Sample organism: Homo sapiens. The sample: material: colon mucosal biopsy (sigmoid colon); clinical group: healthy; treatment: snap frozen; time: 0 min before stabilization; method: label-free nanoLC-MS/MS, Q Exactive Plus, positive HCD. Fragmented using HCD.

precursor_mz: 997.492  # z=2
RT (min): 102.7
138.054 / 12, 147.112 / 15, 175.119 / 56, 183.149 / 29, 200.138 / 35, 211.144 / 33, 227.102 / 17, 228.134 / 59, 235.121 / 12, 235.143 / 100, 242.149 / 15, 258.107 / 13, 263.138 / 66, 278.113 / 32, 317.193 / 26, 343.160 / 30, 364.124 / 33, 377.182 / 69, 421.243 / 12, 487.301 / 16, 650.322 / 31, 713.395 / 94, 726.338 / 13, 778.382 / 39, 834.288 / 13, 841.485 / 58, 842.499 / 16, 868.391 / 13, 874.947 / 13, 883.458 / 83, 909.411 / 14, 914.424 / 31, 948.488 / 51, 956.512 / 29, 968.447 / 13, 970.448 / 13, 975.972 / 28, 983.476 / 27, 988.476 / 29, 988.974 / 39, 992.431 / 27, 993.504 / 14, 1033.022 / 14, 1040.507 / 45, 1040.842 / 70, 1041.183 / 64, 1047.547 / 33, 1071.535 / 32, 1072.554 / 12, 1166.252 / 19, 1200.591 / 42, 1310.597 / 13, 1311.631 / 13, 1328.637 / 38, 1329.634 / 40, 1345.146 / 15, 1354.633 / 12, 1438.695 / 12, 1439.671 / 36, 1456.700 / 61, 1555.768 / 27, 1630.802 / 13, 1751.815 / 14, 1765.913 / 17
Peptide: [+42.0106]-GEPLVQQEDDKPEAVAAR - very high, 99%
Modified residues: acetylation on the N-terminus
Molecular formula: C84H136N24O32
Monoisotopic mass: 1992.9752 Da
Species: Homo sapiens
Ion assignments:
138.054 / 12 "none", 147.112 / 15 "none", 175.119 / 56 "y1", 183.149 / 29 "none", 200.138 / 35 "none", 211.144 / 33 "none", 227.102 / 17 "none", 228.134 / 59 "none", 235.121 / 12 "none", 235.143 / 100 "none", 242.149 / 15 "int(AVA)", 258.107 / 13 "none", 263.138 / 66 "none", 278.113 / 32 "none", 317.193 / 26 "y3", 343.160 / 30 "none", 364.124 / 33 "none", 377.182 / 69 "none", 421.243 / 12 "none", 487.301 / 16 "y5", 650.322 / 31 "none", 713.395 / 94 "y7", 726.338 / 13 "none", 778.382 / 39 "y14²⁺", 834.288 / 13 "none", 841.485 / 58 "y8", 842.499 / 16 "none", 868.391 / 13 "none", 874.947 / 13 "y16-NH3²⁺", 883.458 / 83 "y16²⁺", 909.411 / 14 "none", 914.424 / 31 "none", 948.488 / 51 "none", 956.512 / 29 "y9", 968.447 / 13 "none", 970.448 / 13 "none", 975.972 / 28 "none", 983.476 / 27 "none", 988.476 / 29 "p-H2O²⁺", 988.974 / 39 "p-NH3²⁺", 992.431 / 27 "none", 993.504 / 14 "none", 1033.022 / 14 "none", 1040.507 / 45 "none", 1040.842 / 70 "none", 1041.183 / 64 "none", 1047.547 / 33 "none", 1071.535 / 32 "y10", 1072.554 / 12 "none", 1166.252 / 19 "none", 1200.591 / 42 "y11", 1310.597 / 13 "none", 1311.631 / 13 "y12-NH3", 1328.637 / 38 "y12", 1329.634 / 40 "y12 13C", 1345.146 / 15 "none", 1354.633 / 12 "none", 1438.695 / 12 "y13-H2O", 1439.671 / 36 "y13-NH3", 1456.700 / 61 "y13", 1555.768 / 27 "y14", 1630.802 / 13 "none", 1751.815 / 14 "none", 1765.913 / 17 "y16"